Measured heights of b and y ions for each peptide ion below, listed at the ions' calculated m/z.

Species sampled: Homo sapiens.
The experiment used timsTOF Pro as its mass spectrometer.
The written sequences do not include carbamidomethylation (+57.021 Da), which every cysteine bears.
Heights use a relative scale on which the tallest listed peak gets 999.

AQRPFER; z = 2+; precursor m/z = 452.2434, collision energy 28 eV
* 356.204(293) <b3+>
* 451.230(222) <y3+>
* 453.257(313) <b4+>
* 548.283(999) <y4+>
* 600.325(245) <b5+>
* 704.384(206) <y5+>
* 729.368(354) <b6+>

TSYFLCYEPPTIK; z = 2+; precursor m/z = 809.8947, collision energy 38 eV
* 499.219(65) <b4+>
* 555.350(695) <y5+>
* 612.303(753) <b5+>
* 684.393(507) <y6+>
* 847.456(601) <y7+>
* 1007.487(999) <y8+>
* 1120.571(992) <y9+>
* 1267.639(630) <y10+>
* 1430.702(348) <y11+>

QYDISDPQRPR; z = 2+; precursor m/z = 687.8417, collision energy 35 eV
* 272.172(105) <y2+>
* 292.129(103) <b2+>
* 407.156(81) <b3+>
* 428.273(72) <y3+>
* 520.240(59) <b4+>
* 556.331(72) <y4+>
* 607.272(100) <b5+>
* 653.384(999) <y5+>
* 722.299(321) <b6+>
* 768.411(84) <y6+>
* 855.443(117) <y7+>
* 968.527(66) <y8+>
* 1083.554(83) <y9+>
* 1103.512(37) <b9+>
* 1246.617(68) <y10+>

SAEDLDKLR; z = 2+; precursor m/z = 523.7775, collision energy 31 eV
* 288.203(612) <y2+>
* 403.146(647) <b4+>
* 416.298(409) <y3+>
* 531.325(590) <y4+>
* 644.409(999) <y5+>
* 759.436(480) <y6+>
* 872.436(422) <b8+>
* 888.479(493) <y7+>
* 959.516(141) <y8+>

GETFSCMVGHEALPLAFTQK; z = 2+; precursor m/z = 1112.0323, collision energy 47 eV
* 376.219(814) <y3+>
* 435.187(410) <b4+>
* 523.287(404) <y4+>
* 804.461(661) <y7+>
* 813.291(847) <b7+>
* 917.545(60) <y8+>
* 988.583(410) <y9+>
* 1311.706(60) <y12+>
* 1410.774(880) <y13+>
* 1419.603(999) <b13+>
* 1629.740(351) <b15+>

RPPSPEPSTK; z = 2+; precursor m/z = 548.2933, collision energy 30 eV
* 432.245(830) <y4+>
* 438.246(844) <b4+>
* 658.341(281) <y6+>
* 664.341(943) <b6+>
* 848.426(999) <b8+>
* 949.474(760) <b9+>

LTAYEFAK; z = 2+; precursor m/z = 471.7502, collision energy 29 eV
* 365.218(724) <y3+>
* 494.261(526) <y4+>
* 657.324(876) <y5+>
* 728.361(999) <y6+>
* 829.409(619) <y7+>